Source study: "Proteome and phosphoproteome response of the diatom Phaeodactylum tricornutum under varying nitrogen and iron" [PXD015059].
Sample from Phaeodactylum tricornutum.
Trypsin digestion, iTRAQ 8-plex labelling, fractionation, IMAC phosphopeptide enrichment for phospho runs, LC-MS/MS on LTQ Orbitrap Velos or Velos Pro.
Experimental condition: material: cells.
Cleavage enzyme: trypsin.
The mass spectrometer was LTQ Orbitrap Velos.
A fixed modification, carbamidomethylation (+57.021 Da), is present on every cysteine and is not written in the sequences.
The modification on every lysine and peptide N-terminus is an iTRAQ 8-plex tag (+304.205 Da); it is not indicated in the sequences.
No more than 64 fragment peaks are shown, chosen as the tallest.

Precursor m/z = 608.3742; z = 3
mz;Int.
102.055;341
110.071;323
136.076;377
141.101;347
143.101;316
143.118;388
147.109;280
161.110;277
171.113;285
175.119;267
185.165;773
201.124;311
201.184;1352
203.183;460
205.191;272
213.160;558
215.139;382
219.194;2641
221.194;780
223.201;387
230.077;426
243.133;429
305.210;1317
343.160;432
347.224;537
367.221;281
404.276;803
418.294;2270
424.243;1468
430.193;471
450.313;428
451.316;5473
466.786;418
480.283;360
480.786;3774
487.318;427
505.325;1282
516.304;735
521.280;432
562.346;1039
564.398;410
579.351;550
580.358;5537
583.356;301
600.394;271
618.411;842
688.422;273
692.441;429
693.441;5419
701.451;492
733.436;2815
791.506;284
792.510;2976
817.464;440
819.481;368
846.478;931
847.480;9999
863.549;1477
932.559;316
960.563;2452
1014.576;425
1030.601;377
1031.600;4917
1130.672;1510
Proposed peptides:
* LSLDNLAVLEK 0.99
Mods: only the fixed ones
Share of listed intensity explained: 72%
Neutral mass: 1822.101 Da
Ion assignments: 451.32 [y1]; 580.36 [y2]; 693.44 [y3]; 347.22 [y3 2+]; 792.51 [y4]; 863.55 [y5]; 418.29 [b1]; 505.33 [b2]; 618.41 [b3]; 733.44 [b4]; 847.48 [b5]; 960.56 [b6]; 1031.60 [b7]; 1130.67 [b8]; 562.35 [y2-H2O]; 487.32 [b2-H2O]; 600.39 [b3-H2O]; 1014.58 [b7-NH3]; 819.48 [a5]; 143.12 [int(AV-CO)]; 171.11 [int(AV)]; 185.17 [int(VL-CO)]; 201.12 [int(SL)]; 213.16 [int(VL)]; 215.14 [int(LE-CO)]; 230.08 [int(DN)]; 243.13 [int(LE)]; 343.16 [int(LDN)]; 430.19 [int(SLDN)]; 102.06 [Imm-E]; 305.21 [tag ion]